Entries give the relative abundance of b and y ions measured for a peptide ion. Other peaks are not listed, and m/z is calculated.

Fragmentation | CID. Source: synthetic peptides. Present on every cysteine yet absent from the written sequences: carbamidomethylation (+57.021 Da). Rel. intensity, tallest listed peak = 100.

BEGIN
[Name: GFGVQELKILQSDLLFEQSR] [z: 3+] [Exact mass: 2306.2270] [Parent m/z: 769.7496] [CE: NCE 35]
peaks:
1641.921; 1 b15
1528.837; 1 b14
1448.774; 1 y12
1415.753; 2 b13
1335.690; 1 y11
1300.726; 1 b12
1222.606; 6 y10
1213.694; 4 b11
1125.610; 1 y19^2
1094.548; 13 y9
1085.635; 10 b10
1067.065; 12 b19^2
1052.076; 11 y18^2
1023.565; 23 y17^2
1023.549; 23 b18^2
1007.516; 9 y8
974.031; 20 y16^2
972.551; 10 b9
959.520; 18 b17^2
910.002; 8 y15^2
894.998; 29 b16^2
892.489; 15 y7
859.467; 7 b8
845.480; 6 y14^2
821.464; 64 b15^2
788.938; 5 y13^2
779.405; 42 y6
731.372; 6 b7
724.891; 1 y12^2
708.380; 32 b13^2
668.349; 10 y11^2
666.321; 100 y5
650.867; 5 b12^2
618.288; 3 b6
611.807; 5 y10^2
607.351; 7 b11^2
547.777; 1 y9^2
543.321; 4 b10^2
519.252; 40 y4
504.261; 1 y8^2
489.246; 2 b5
486.779; 1 b9^2
446.748; 2 y7^2
430.237; 1 b8^2
390.210; 13 y3
390.206; 13 y6^2
361.187; 3 b4
333.664; 4 y5^2
262.151; 8 y2
262.119; 8 b3
260.130; 1 y4^2
END

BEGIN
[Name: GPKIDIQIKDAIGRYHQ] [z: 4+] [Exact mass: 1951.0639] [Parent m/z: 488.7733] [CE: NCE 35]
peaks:
1200.648; 1 y10
1179.673; 1 b11
1108.636; 1 b10
1087.564; 1 y9
993.609; 1 b9
959.469; 2 y8
899.502; 1 y15^2
865.514; 3 b8
844.442; 1 y7
835.455; 2 y14^2
834.975; 2 b15^2
778.913; 3 y13^2
773.405; 1 y6
753.444; 3 b14^2
752.430; 5 b7
721.399; 3 y12^2
675.393; 1 b13^2
664.857; 5 y11^2
660.321; 6 y5
646.882; 2 b12^2
632.355; 1 y16^3
624.372; 7 b6
603.300; 100 y4
602.672; 44 b16^3
600.828; 37 y10^2
600.004; 14 y15^3
590.340; 4 b11^2
557.306; 22 y14^3
554.822; 14 b10^2
544.286; 12 y9^2
519.611; 5 y13^3
511.287; 32 b5
502.631; 3 b14^3
497.308; 1 b9^2
481.269; 52 y12^3
480.238; 15 y8^2
450.598; 15 b13^3
443.574; 3 y11^3
433.261; 4 b8^2
422.725; 15 y7^2
400.888; 3 y10^3
396.261; 5 b4
387.206; 1 y6^2
376.719; 3 b7^2
363.193; 1 y9^3
331.875; 1 b9^3
330.664; 1 y5^2
320.495; 1 y8^3
312.689; 1 b6^2
302.154; 1 y4^2
284.135; 1 y2
283.176; 3 b3
282.152; 1 y7^3
256.147; 1 b5^2
224.103; 1 y3^2
220.779; 1 y5^3
155.081; 1 b2
147.076; 1 y1
142.571; 1 y2^2
END

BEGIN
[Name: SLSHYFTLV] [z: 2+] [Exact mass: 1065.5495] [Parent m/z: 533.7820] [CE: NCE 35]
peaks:
949.478; 66 b8
866.441; 9 y7
836.394; 33 b7
779.409; 1 y6
735.346; 15 b6
642.350; 1 y5
588.278; 2 b5
490.266; 2 y8^2
479.286; 2 y4
475.243; 100 b8^2
425.214; 4 b4
418.701; 4 b7^2
390.208; 2 y6^2
368.177; 1 b6^2
332.218; 6 y3
288.155; 1 b3
231.170; 12 y2
213.111; 1 b4^2
201.123; 3 b2
END

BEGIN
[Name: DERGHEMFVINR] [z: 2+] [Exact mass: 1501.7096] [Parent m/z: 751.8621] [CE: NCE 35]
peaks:
1328.605; 3 b11
1214.562; 1 b10
1102.546; 7 y9
1101.478; 3 b9
1045.525; 2 y8
1002.410; 1 b8
908.466; 2 y7
855.341; 1 b7
779.423; 7 y6
724.301; 7 b6
694.349; 100 y11^2
664.806; 2 b11^2
648.383; 2 y5
629.827; 16 y10^2
607.785; 1 b10^2
595.258; 3 b5
551.777; 3 y9^2
551.243; 3 b9^2
523.266; 1 y8^2
501.709; 3 b8^2
501.314; 3 y4
458.199; 1 b4
428.174; 1 b7^2
402.246; 1 y3
401.178; 2 b3
390.215; 1 y6^2
362.654; 1 b6^2
289.162; 1 y2
245.077; 1 b2
END

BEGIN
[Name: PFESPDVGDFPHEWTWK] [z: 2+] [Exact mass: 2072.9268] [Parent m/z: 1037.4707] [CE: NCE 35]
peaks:
1927.829; 1 b16
1829.813; 4 y15
1741.749; 8 b15
1700.770; 20 y14
1640.702; 15 b14
1613.738; 73 y13
1516.686; 9 y12
1454.622; 33 b13
1401.659; 57 y11
1325.580; 18 b12
1302.590; 88 y10
1245.569; 20 y9
1188.521; 3 b11
1130.542; 100 y8
1091.468; 25 b10
988.944; 15 y16^2
983.473; 94 y7
964.418; 40 b16^2
944.400; 78 b9
915.410; 11 y15^2
886.421; 14 y6
850.889; 48 y14^2
829.373; 10 b8
820.854; 5 b14^2
807.373; 26 y13^2
772.351; 24 b7
749.362; 14 y5
727.815; 4 b13^2
701.333; 3 y11^2
673.283; 36 b6
663.293; 2 b12^2
623.288; 1 y9^2
620.319; 33 y4
558.256; 6 b5
461.203; 34 b4
434.240; 12 y3
374.171; 12 b3
333.192; 8 y2
END

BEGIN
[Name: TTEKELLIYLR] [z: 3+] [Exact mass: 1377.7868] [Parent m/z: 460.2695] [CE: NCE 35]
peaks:
1204.682; 1 b10
1091.598; 1 b9
1047.656; 1 y8
928.535; 2 b8
919.561; 1 y7
815.451; 38 b7
790.519; 1 y6
702.367; 18 b6
677.434; 5 y5
602.845; 2 b10^2
589.283; 16 b5
588.853; 16 y9^2
564.350; 61 y4
546.303; 5 b9^2
524.332; 5 y8^2
451.266; 100 y3
408.229; 37 b7^2
395.763; 3 y6^2
351.687; 5 b6^2
339.221; 9 y5^2
332.145; 4 b3
295.145; 1 b5^2
288.203; 15 y2
282.679; 32 y4^2
230.624; 1 b4^2
226.137; 5 y3^2
203.103; 5 b2
175.119; 6 y1
END

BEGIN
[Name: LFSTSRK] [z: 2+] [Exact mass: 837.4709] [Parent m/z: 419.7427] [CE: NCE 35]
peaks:
725.394; 8 y6
692.373; 5 b6
578.326; 100 y5
536.271; 1 b5
491.294; 15 y4
449.239; 1 b4
390.246; 7 y3
363.201; 26 y6^2
348.192; 7 b3
346.690; 2 b6^2
303.214; 2 y2
289.666; 12 y5^2
261.160; 22 b2
246.150; 1 y4^2
147.113; 2 y1
END

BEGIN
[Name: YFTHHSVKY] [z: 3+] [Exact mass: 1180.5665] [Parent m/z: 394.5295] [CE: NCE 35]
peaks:
872.405; 1 b7
871.442; 1 y7
773.337; 1 b6
770.394; 1 y6
686.305; 1 b5
633.336; 7 y5
549.246; 2 b4
509.759; 63 y8^2
500.754; 31 b8^2
496.277; 6 y4
436.706; 35 b7^2
436.225; 100 y7^2
412.187; 2 b3
409.245; 4 y3
387.172; 1 b6^2
385.701; 30 y6^2
343.656; 6 b5^2
317.171; 10 y5^2
311.139; 18 b2
310.176; 3 y2
275.126; 1 b4^2
248.642; 1 y4^2
205.126; 1 y3^2
182.081; 9 y1
155.592; 1 y2^2
END

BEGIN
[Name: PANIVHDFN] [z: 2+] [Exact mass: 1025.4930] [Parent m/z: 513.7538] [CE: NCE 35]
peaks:
929.448; 18 y8
894.447; 20 b8
858.410; 63 y7
747.378; 45 b7
744.367; 17 y6
632.352; 69 b6
631.283; 48 y5
532.215; 74 y4
495.293; 59 b5
465.227; 1 y8^2
447.727; 100 b8^2
429.709; 2 y7^2
396.224; 49 b4
395.156; 13 y3
374.193; 90 b7^2
316.679; 9 b6^2
316.145; 1 y5^2
283.140; 33 b3
280.129; 16 y2
169.097; 21 b2
END

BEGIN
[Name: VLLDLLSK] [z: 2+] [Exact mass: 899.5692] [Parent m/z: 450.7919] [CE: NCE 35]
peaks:
801.508; 11 y7
754.471; 1 b7
688.424; 100 y6
667.439; 3 b6
575.340; 18 y5
554.355; 3 b5
460.313; 3 y4
441.271; 2 b4
401.258; 2 y7^2
347.229; 2 y3
344.716; 1 y6^2
326.244; 4 b3
288.174; 1 y5^2
234.145; 3 y2
230.660; 1 y4^2
213.160; 44 b2
147.113; 1 y1
END